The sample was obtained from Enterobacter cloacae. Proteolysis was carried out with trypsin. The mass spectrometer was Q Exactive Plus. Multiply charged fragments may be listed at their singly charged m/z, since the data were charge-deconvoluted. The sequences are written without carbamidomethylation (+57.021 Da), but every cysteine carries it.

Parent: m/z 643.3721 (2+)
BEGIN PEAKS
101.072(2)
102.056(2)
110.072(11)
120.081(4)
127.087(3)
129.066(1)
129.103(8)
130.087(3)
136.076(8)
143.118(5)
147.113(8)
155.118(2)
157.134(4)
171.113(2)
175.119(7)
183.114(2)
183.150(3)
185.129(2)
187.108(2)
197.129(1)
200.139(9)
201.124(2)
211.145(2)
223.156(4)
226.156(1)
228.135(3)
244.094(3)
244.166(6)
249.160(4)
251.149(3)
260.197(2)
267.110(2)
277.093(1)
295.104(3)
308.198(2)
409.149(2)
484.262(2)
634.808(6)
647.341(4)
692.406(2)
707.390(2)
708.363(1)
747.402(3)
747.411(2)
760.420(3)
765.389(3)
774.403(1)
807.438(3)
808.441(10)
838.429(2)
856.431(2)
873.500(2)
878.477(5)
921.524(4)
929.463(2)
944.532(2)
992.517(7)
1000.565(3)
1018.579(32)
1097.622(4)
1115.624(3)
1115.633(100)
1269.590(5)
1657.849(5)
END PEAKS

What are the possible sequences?
GLPPLTTSGTTLK
Match probability: 99%

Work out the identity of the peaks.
[(1115.63, "y11"), (1018.58, "y10"), (808.44, "y8"), (129.10, "y1-H2O"), (147.11, "y1"), (143.12, "a2"), (1097.62, "y11-H2O"), (921.52, "y9"), (130.09, "y1-NH3"), (183.15, "internal LP-CO"), (1000.57, "y10-H2O"), (171.11, "b2"), (211.15, "internal LP"), (707.39, "y7"), (260.20, "y2"), (308.20, "internal LPP")]